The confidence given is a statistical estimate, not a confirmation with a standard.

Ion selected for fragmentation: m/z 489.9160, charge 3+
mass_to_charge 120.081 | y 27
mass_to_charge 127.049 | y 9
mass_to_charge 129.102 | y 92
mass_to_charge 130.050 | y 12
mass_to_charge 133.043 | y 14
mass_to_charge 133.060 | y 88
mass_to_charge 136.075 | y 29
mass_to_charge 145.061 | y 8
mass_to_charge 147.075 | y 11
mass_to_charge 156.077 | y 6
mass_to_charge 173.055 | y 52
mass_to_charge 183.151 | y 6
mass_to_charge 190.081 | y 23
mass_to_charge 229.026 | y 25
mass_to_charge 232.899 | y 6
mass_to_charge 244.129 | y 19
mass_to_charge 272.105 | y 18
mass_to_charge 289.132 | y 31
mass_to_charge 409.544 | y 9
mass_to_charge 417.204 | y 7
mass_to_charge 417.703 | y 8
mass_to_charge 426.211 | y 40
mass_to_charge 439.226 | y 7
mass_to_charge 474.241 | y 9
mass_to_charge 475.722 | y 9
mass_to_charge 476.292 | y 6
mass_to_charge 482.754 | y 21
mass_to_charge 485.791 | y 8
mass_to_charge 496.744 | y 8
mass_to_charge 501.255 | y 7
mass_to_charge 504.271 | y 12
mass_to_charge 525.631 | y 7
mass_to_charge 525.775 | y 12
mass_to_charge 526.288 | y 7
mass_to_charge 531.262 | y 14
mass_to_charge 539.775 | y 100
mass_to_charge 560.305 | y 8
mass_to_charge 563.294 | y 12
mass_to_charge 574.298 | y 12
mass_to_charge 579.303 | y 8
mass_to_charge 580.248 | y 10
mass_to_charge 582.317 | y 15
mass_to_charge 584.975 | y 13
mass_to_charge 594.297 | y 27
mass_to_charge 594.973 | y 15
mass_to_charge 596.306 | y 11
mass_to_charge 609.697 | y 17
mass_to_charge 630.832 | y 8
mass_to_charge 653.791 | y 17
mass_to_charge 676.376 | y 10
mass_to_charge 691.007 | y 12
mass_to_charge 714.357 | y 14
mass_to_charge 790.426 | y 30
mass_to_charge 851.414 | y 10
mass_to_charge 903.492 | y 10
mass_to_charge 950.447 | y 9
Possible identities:
1) KC(cam)PNLTHLNLSGN, 99%
PTMs: carbamidomethylation on C2 | Chemical formula: C61H102N20O20S | Theoretical neutral mass: 1466.7300 Da | Intensity explained: 47% | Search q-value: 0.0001 | Species: Homo sapiens | Measured neutral mass: 1466.726 Da
What each peak is: y1 (133.060); y2 (190.081); b2 (289.132); b6 (714.357); b7 (851.414); b7^2 (426.211); b8^2 (482.754); b9^2 (539.775); y2-NH3 (173.055); b2-NH3 (272.105); b7-H2O^2 (417.204); b8-NH3^2 (474.241); b9-NH3^2 (531.262); b11-H2O^2 (630.832); internal-SG-H2O (127.049); internal-SG (145.061); internal-PNLTH (563.294); internal-PNLTHL (676.376); imm C(cam) (133.043)

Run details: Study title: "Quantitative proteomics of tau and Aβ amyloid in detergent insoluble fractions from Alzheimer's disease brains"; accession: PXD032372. In terms of species, the sample is from Homo sapiens. Recorded for this sample: material: frontal cortex; clinical group: Alzheimer's disease. For digestion, Lys-N was used. For these measurements the instrument was Orbitrap Eclipse and fragmentation was done by HCD.